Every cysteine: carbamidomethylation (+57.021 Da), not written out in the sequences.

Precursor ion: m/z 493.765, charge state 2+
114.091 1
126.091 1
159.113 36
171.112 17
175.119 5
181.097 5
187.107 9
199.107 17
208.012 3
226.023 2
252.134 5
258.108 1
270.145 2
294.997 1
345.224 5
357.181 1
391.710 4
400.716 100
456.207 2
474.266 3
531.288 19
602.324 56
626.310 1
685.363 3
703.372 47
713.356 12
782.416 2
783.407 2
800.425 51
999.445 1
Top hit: SVPTAGEAVR
Match confidence: 99%
Lower-ranked matches: none
Modifications: none
Monoisotopic mass: 985.5193 Da
Share of listed intensity explained: 94%
Backbone bonds with an ion: 7 of 9
From protein: Tigger transposable element-derived protein 5 (TIGD5, Q53EQ6)
Location: 584-593
Taxon: Homo sapiens
Neutral mass: 985.515 Da
Stretches of unproven order: S1-V2, A8-V9
Fragment assignments:
* 159.11 = a2
* 171.11 = int AV
* 175.12 = y1
* 181.10 = int PT-H2O
* 187.11 = b2
* 199.11 = int PT
* 252.13 = int PTA-H2O
* 258.11 = int AGE
* 270.15 = int PTA
* 345.22 = y3
* 391.71 = y8-H2O^2
* 400.72 = y8^2
* 456.21 = int PTAGE
* 474.27 = y4
* 531.29 = y5
* 602.32 = y6
* 685.36 = y7-H2O
* 703.37 = y7
* 782.42 = y8-H2O
* 800.43 = y8

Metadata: Organism: Homo sapiens. Fragmented using HCD.